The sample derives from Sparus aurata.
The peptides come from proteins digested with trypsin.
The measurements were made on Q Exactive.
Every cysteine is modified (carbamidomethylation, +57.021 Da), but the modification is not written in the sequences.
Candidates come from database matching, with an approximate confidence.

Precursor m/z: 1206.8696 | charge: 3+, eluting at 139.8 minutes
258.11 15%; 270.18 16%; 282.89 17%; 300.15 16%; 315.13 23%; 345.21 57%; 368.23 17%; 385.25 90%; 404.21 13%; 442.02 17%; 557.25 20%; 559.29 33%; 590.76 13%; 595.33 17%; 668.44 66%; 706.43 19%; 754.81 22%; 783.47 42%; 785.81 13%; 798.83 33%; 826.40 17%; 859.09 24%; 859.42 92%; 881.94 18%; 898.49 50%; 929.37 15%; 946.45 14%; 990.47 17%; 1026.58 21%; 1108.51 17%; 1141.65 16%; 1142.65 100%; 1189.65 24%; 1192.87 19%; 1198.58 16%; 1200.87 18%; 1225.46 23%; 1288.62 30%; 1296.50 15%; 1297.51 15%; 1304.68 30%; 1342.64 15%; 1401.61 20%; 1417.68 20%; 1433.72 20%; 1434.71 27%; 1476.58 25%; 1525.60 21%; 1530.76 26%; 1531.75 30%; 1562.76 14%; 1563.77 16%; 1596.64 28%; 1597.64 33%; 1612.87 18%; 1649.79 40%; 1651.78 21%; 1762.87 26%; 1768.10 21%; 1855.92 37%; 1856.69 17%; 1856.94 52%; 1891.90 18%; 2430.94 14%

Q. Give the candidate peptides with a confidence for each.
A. SMGFDDAERSEATQAMELSEEDYKDDGLIPLR
Reliability: high

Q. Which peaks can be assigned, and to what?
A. 385.25: y3, 668.44: y6, 783.47: y7, 898.49: y8, 1026.58: y9, 1189.65: y10, 595.33: y10(2+), 1304.68: y11, 1433.72: y12, 1562.76: y13, 1649.79: y14, 1762.87: y15, 881.94: y15(2+), 1891.90: y16, 946.45: y16(2+), 1225.46: b11, 1296.50: b12, 1525.60: b14, 1596.64: b15, 798.83: b15(2+), 368.23: y3-NH3, 754.81: b14-NH3(2+), 1200.87: p-H2O(3+), 1297.51: b12 isotope, 1434.71: y12 isotope, 1563.77: y13 isotope, 1597.64: b15 isotope

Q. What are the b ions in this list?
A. b11, b12, b14 and b15.

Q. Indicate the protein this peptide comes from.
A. Thioredoxin-like 1 (TXNL1, A0A671V7N9), residues 203 to 234.